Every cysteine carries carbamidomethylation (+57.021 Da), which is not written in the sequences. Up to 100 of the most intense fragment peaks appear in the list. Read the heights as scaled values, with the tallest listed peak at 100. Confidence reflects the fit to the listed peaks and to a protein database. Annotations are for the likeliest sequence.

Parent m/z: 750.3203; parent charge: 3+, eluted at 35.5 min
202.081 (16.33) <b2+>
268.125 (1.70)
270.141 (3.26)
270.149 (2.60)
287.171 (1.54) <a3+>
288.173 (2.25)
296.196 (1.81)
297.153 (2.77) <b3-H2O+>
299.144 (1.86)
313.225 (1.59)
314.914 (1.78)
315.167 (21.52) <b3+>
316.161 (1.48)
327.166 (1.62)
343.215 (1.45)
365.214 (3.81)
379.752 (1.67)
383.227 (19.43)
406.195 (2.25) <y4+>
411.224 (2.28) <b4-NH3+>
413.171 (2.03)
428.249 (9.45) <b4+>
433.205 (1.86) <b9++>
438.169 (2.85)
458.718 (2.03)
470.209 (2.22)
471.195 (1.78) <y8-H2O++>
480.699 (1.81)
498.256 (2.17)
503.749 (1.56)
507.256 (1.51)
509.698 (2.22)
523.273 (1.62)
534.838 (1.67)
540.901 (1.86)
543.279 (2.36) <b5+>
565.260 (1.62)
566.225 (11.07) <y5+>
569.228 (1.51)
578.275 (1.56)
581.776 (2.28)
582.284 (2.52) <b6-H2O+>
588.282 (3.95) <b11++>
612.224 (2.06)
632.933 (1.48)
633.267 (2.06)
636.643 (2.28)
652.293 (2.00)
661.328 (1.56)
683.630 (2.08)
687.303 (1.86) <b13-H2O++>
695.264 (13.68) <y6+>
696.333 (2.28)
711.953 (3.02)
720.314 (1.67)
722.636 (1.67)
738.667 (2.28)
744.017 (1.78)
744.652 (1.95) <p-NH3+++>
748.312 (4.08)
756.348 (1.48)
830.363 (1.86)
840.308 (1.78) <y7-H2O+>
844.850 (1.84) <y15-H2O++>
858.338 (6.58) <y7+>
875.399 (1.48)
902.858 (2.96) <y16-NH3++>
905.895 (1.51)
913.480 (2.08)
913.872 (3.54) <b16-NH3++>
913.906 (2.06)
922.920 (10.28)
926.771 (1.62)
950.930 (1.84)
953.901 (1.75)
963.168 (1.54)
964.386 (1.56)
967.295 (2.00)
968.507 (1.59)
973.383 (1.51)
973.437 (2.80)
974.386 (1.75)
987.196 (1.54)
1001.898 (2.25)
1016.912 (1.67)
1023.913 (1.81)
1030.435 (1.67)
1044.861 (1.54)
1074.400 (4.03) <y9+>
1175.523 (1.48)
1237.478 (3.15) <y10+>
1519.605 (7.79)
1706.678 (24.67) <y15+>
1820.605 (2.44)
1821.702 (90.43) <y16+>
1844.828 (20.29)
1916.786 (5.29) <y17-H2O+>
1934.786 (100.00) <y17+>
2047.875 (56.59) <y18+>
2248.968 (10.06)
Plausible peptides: {"SNLLDGGAHFYDTYECSDGK": 0.99}
Modified residues: only the fixed ones | Matched intensity: 67% | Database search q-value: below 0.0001 | Protein: Alpha-methylacyl-CoA racemase (CCNA_01917, A0A0H3C7Q8) | Organism: Caulobacter vibrioides | Precursor neutral mass: 2247.939 Da

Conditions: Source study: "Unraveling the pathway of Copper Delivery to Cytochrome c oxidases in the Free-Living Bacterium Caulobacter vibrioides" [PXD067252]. The specimen is from Caulobacter vibrioides NA1000. Conditions of this sample: strain: NA1000; material: whole cells. Enzyme: trypsin. The spectra were recorded on timsTOF Pro.